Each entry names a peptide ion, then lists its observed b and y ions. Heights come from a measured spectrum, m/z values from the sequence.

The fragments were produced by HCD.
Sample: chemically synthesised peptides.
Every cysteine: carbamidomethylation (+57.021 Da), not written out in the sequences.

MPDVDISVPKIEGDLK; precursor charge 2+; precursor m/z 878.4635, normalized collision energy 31
147.11 12 y1
229.10 7 b2
260.20 26 y2
344.13 28 b3
432.25 7 y4
443.20 18 b4
558.22 31 b5
561.29 6 y5
671.31 13 b6
674.37 6 y6
706.90 5 y13++
758.34 5 b7
764.42 4 y14++
812.94 45 y15++
857.41 12 b8
899.52 100 y8
998.59 18 y9
1085.62 58 y10
1198.70 18 y11
1313.73 46 y12
1412.80 5 y13
1496.73 6 b14

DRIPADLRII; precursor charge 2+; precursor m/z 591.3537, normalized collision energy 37
132.10 3 y1
245.19 5 y2
272.14 24 b2
334.67 1 b6++
385.22 8 b3
391.21 1 b7++
399.25 7 y7++
401.29 22 y3
469.26 16 b8++
482.27 1 b4
514.37 100 y4
533.84 29 y9++
553.31 28 b5
629.40 4 y5
668.34 88 b6
700.44 6 y6
781.42 5 b7
797.49 42 y7
910.57 12 y8

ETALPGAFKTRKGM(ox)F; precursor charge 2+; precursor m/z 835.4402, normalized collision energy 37
166.09 3 y1
231.10 31 b2
302.13 100 b3
415.22 5 b4
551.30 4 y9++
579.81 15 y10++
628.33 54 y11++
654.34 4 y5
684.88 6 y12++
755.39 13 y6
883.48 15 y7
1030.55 13 y8
1101.59 6 y9
1158.61 15 y10
1255.66 83 y11

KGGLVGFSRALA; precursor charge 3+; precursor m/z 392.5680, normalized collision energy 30
186.12 3 b2
203.14 3 y2
243.15 4 b3
256.66 1 b6++
274.18 10 y3
332.69 5 y6++
356.23 98 b4
373.71 1 b8++
430.28 8 y4
451.76 23 b9++
455.30 19 b5
487.28 26 b10++
512.32 38 b6
517.31 100 y5
543.82 9 b11++
659.39 2 b7
664.38 22 y6
721.40 58 y7
746.42 1 b8
820.47 1 y8
902.52 1 b9
973.56 1 b10

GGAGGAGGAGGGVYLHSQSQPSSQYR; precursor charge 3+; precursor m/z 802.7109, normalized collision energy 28
115.05 2 b2
175.12 5 y1
186.09 12 b3
243.11 15 b4
300.13 22 b5
338.18 4 y2
369.18 4 y6++
371.17 31 b6
428.19 6 b7
466.24 2 y3
485.21 5 b8
553.27 2 y4
556.25 6 b9
584.27 3 y10++
613.27 2 b10
620.30 3 b16++
640.30 2 y5
652.80 12 y11++
709.34 7 y12++
737.36 41 y6
771.36 4 b19++
790.88 13 y13++
840.41 2 y14++
865.42 8 y7
868.92 9 y15++
897.43 23 y16++
925.94 69 y17++
927.43 9 b22++
952.45 16 y8
961.46 40 y18++
989.97 37 y19++
1018.48 100 y20++
1054.00 25 y21++
1080.51 7 y9
1082.51 15 y22++
1102.53 3 b15
1111.02 8 y23++
1167.54 18 y10
1304.60 14 y11
1417.68 5 y12
1580.75 2 y13

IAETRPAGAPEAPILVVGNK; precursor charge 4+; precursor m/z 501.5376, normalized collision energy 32
147.11 11 y1
185.13 18 b2
258.66 3 y5++
261.16 12 y2
314.17 1 b3
315.20 3 y6++
318.18 48 y3
370.21 2 b7++
417.25 79 y4
420.27 46 y8++
434.24 8 b9++
455.79 2 y9++
482.76 6 b10++
516.31 79 y5
547.29 25 b11++
571.32 3 b5
582.80 37 b12++
629.40 100 y6
687.87 4 b14++
739.41 2 b7
742.48 23 y7
796.43 3 b8
839.53 30 y8
867.47 46 b9
1039.61 2 y10
1093.56 9 b11
1164.60 17 b12

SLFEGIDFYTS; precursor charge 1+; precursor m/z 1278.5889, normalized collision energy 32
201.12 55 b2
207.10 8 y2
348.19 64 b3
370.16 8 y3
477.23 43 b4
517.23 20 y4
534.26 100 b5
647.34 34 b6
762.37 53 b7
909.44 16 b8

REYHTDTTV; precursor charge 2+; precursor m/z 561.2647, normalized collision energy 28
118.09 4 y1
219.13 34 y2
286.15 4 b2
293.64 7 b4++
320.18 7 y3
344.16 18 b5++
401.68 100 b6++
435.21 3 y4
449.21 9 b3
452.20 79 b7++
502.73 63 b8++
536.26 4 y5
586.27 45 b4
673.32 7 y6
687.32 16 b5
802.35 41 b6
903.40 25 b7
1004.44 6 b8

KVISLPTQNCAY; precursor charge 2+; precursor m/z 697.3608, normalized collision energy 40
182.08 60 y1
228.17 14 b2
253.12 18 y2
341.25 41 b3
413.15 6 y3
428.29 24 b4
527.19 3 y4
541.37 100 b5
638.42 4 b6
655.25 6 y5
739.47 10 b7
853.35 9 y7
867.53 13 b8
981.57 7 b9

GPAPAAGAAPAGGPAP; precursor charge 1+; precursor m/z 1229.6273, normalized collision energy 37
116.07 23 y1
155.08 38 b2
187.11 7 y2
226.12 100 b3
284.16 47 y3
323.17 37 b4
341.18 14 y4
394.21 58 b5
465.25 43 b6
469.24 17 y6
522.27 46 b7
566.29 68 y7
593.30 25 b8
637.33 15 y8
664.34 13 b9

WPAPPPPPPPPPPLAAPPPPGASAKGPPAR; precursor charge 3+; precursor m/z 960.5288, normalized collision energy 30
175.12 3 y1
284.14 2 b2
313.19 1 y6++
355.18 4 b3
440.26 3 y4
497.28 5 y5
504.78 19 y11++
549.28 4 b5
553.31 90 y12++
601.84 61 y13++
625.38 2 y6
646.33 6 b6
650.36 100 y14++
685.88 2 y15++
696.42 5 y7
743.39 9 b7
783.45 3 y8
840.44 10 b8
854.48 2 y9
874.99 3 y19++
911.51 4 y10
923.52 3 y20++
937.49 8 b9
972.05 3 y21++
1008.56 21 y11
1020.57 2 y22++
1034.55 7 b10
1069.10 2 y23++
1105.61 43 y12
1131.60 4 b11
1202.66 50 y13
1299.72 73 y14
1370.75 8 y15
1441.79 5 y16
1580.86 10 b16
1651.93 4 y18
1748.98 3 y19

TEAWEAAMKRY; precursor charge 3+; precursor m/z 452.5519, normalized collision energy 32
182.08 26 y1
231.10 44 b2
299.16 2 y4++
302.13 5 b3
334.68 5 y5++
338.18 8 y2
370.20 14 y6++
434.72 18 y7++
466.28 16 y3
527.76 30 y8++
563.28 44 y9++
597.32 27 y4
627.80 12 y10++
668.35 47 y5
739.39 83 y6
868.43 100 y7
1054.51 8 y8

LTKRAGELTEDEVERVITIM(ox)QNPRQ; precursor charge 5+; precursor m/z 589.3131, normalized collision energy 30
147.08 40 y1
200.62 10 y3++
215.14 12 b2
303.18 4 y2
378.72 5 b7++
395.19 9 y6++
400.23 100 y3
435.26 5 b8++
451.73 2 y7++
485.79 7 b9++
502.25 2 y8++
514.27 45 y4
550.31 14 b10++
576.64 24 b15+++
576.97 11 y14+++
607.82 17 b11++
608.33 10 y10++
609.66 36 b16+++
642.33 63 y5
647.35 28 b17+++
672.34 16 b12++
681.04 43 b18+++
718.73 4 b19+++
721.88 5 b13++
756.44 9 b7
786.40 5 b14++
789.37 14 y6
810.43 3 b21+++
864.45 8 b15++
864.96 6 y14++
869.52 4 b8
913.98 17 b16++
970.53 12 b17++
1021.05 26 b18++
1077.59 8 b19++